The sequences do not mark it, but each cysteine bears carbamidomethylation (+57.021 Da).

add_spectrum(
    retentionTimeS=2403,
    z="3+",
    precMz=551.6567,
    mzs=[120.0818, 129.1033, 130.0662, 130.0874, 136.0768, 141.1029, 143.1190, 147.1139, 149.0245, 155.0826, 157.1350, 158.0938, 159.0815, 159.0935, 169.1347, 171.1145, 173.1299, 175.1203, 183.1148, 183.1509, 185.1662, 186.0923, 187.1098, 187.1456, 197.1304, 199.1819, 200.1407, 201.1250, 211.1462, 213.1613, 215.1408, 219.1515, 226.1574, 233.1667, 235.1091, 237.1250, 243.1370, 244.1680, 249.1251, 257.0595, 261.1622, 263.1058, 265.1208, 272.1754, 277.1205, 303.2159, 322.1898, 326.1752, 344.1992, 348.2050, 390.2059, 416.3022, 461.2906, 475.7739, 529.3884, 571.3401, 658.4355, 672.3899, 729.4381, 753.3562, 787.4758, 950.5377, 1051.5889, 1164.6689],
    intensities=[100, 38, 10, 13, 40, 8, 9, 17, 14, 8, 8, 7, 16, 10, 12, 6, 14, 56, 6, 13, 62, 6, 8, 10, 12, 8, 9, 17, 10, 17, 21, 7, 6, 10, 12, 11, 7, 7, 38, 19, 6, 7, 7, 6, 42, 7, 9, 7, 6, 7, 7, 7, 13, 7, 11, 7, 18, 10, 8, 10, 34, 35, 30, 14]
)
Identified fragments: {"120.08": "immonium F", "136.08": "immonium Y", "158.09": "y1-NH3", "175.12": "y1", "185.17": "a2", "187.15": "internal-LT-CO", "197.13": "internal-LT-H2O", "200.14": "y3-NH3++", "213.16": "b2", "215.14": "internal-LT", "233.17": "internal-IF-CO", "237.13": "internal-TY-CO", "243.14": "internal-EL", "249.13": "internal-FE-CO", "261.16": "internal-IF", "265.12": "internal-TY", "277.12": "internal-FE", "303.22": "y2", "390.21": "internal-IFE", "416.30": "y3", "475.77": "y7++", "529.39": "y4", "658.44": "y5", "787.48": "y6", "950.54": "y7", "1051.59": "y8", "1164.67": "y9"}
ID: VIFELTYEELLKR
Estimated confidence: very high, 99%
Lower-ranked matches: none found
Modifications: none
Precursor error: +18.0 ppm
Share of listed intensity explained: 61%
Cleavages seen: 10 of 12

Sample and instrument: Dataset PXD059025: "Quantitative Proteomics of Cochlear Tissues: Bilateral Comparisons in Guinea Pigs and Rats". Organisms in this study: Rattus norvegicus and Cavia porcellus. Sample conditions: run type: fraction series; material: cochlea (whole tissue); health: healthy; extract: SDS-PAGE in-gel trypsin digest; fraction: gel slice 2. The protease used was trypsin. Instrument: Q Exactive, HCD.